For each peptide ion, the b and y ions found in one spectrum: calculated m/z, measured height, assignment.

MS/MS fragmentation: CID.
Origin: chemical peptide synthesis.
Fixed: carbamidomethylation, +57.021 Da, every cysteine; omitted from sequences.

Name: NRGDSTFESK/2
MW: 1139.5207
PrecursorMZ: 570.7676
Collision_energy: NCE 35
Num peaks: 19
234.145 43 y2
271.151 3 b2
328.173 3 b3
363.187 5 y3
407.185 1 y7++
443.200 35 b4
454.199 1 b8++
497.715 8 b9++
510.256 8 y4
513.746 8 y9++
530.232 5 b5
611.304 5 y5
631.279 11 b6
698.336 28 y6
778.348 27 b7
813.362 3 y7
870.384 12 y8
907.390 100 b8
994.422 23 b9

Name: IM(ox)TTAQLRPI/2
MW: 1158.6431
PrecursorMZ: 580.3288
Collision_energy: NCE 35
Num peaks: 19
229.155 43 y2
261.127 23 b2
362.174 9 b3
385.256 32 y3
450.269 1 y8++
463.222 5 b4
466.255 16 b8++
498.340 27 y4
514.781 17 b9++
523.787 12 y9++
534.259 5 b5
626.398 28 y5
662.318 7 b6
697.436 26 y6
775.402 12 b7
798.483 25 y7
899.531 100 y8
931.503 86 b8
1046.566 2 y9

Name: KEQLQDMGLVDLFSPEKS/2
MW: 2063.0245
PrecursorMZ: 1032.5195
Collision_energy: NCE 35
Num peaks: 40
363.187 3 y3
386.203 3 b3
460.240 39 y4
499.287 7 b4
511.264 1 y9++
522.263 1 b9++
547.272 44 y5
571.797 2 b10++
596.316 5 y11++
627.346 16 b5
629.311 2 b11++
694.341 21 y6
742.373 69 b6
759.387 3 b13++
783.379 3 y14++
802.903 3 b14++
807.425 74 y7
851.429 2 b15++
873.413 28 b7
903.951 5 y16++
922.452 62 y8
930.435 15 b8
968.472 13 y17++
979.998 50 b17++
1021.520 23 y9
1043.519 13 b9
1134.604 15 y10
1142.587 43 b10
1191.626 67 y11
1257.614 71 b11
1322.666 100 y12
1370.698 23 b12
1437.693 52 y13
1517.767 67 b13
1565.752 16 y14
1604.799 76 b14
1678.836 16 y15
1806.894 7 y16
1830.894 11 b16
1935.937 3 y17

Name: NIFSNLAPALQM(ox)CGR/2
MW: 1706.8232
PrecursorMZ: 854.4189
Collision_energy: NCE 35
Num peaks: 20
375.203 1 b3
392.171 1 y3
462.235 1 b4
539.206 3 y4
576.278 1 b5
667.265 10 y5
689.362 14 b6
740.855 10 y13++
760.399 23 b7
780.349 4 y6
928.489 2 b9
948.439 100 y8
1019.476 35 y9
1041.573 5 b10
1132.560 4 y10
1169.631 3 b11
1246.603 4 y11
1316.667 1 b12
1333.635 3 y12
1480.703 1 y13

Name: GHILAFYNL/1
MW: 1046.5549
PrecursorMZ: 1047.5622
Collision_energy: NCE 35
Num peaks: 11
308.172 5 b3
409.208 2 y3
421.256 7 b4
492.293 24 b5
556.277 2 y4
627.314 1 y5
639.361 60 b6
740.398 6 y6
802.425 100 b7
853.482 7 y7
916.468 54 b8

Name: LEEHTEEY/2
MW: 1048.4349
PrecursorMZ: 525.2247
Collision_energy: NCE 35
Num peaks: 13
182.081 35 y1
243.134 12 b2
311.124 6 y2
370.167 2 b6++
434.688 28 b7++
509.235 7 b4
541.214 2 y4
610.283 4 b5
678.273 3 y5
739.326 31 b6
807.316 20 y6
868.368 100 b7
936.358 4 y7

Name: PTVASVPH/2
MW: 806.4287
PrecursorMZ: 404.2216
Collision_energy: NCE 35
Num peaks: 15
156.077 50 y1
199.108 44 b2
253.130 56 y2
255.637 1 y5++
298.176 15 b3
352.198 13 y3
355.695 6 y7++
369.213 21 b4
439.230 29 y4
456.245 5 b5
510.267 69 y5
555.314 7 b6
609.336 100 y6
652.366 12 b7
710.383 20 y7

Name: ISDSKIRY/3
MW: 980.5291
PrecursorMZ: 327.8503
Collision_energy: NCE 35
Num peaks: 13
182.081 2 y1
201.123 3 b2
226.137 2 y3++
266.142 1 b5++
290.184 2 y4++
316.150 23 b3
322.684 66 b6++
333.700 21 y5++
338.182 3 y2
391.214 16 y6++
400.735 2 b7++
434.730 100 y7++
451.266 16 y3

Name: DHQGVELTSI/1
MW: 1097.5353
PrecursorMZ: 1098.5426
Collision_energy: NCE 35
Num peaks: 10
381.152 11 b3
438.173 7 b4
537.242 36 b5
666.284 55 b6
718.398 3 y7
779.368 100 b7
846.457 19 y8
880.416 77 b8
967.448 41 b9
983.516 38 y9

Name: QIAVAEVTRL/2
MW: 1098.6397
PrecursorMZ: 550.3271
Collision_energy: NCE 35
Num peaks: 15
242.150 10 b2
288.203 13 y2
313.187 6 b3
389.251 23 y3
394.237 6 y7++
412.255 10 b4
483.293 3 b5
484.780 81 b9++
488.319 29 y4
617.362 32 y5
688.399 100 y6
711.404 3 b7
787.467 16 y7
812.451 3 b8
858.504 39 y8

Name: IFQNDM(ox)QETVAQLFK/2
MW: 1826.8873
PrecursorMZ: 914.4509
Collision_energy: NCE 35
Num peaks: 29
261.160 1 b2
294.181 14 y2
389.218 10 b3
407.265 30 y3
503.261 5 b4
535.324 30 y4
606.361 100 y5
618.288 13 b5
663.324 1 y11++
705.429 27 y6
720.345 4 y12++
765.324 6 b6
784.375 85 y13++
806.477 47 y7
857.909 33 y14++
893.382 8 b7
935.520 30 y8
1022.425 14 b8
1063.578 26 y9
1123.472 8 b9
1210.614 37 y10
1222.541 29 b10
1293.578 16 b11
1325.641 26 y11
1421.637 20 b12
1439.683 47 y12
1534.721 17 b13
1567.742 5 y13
1681.789 6 b14

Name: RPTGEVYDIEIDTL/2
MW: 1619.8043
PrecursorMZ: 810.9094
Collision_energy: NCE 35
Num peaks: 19
348.177 3 y3
459.719 1 b8++
461.261 2 y4
516.261 2 b9++
541.273 2 b5
580.783 12 b10++
590.303 6 y5
637.325 12 b11++
640.341 5 b6
694.838 27 b12++
703.387 3 y6
745.362 100 b13++
803.405 3 b7
918.432 8 b8
981.478 3 y8
1031.516 25 b9
1160.558 23 b10
1273.642 24 b11
1388.669 8 b12

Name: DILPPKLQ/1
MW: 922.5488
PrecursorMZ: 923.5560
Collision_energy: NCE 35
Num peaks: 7
388.255 1 y3
485.308 5 y4
582.361 100 y5
664.403 3 b6
695.445 12 y6
777.487 27 b7
808.529 6 y7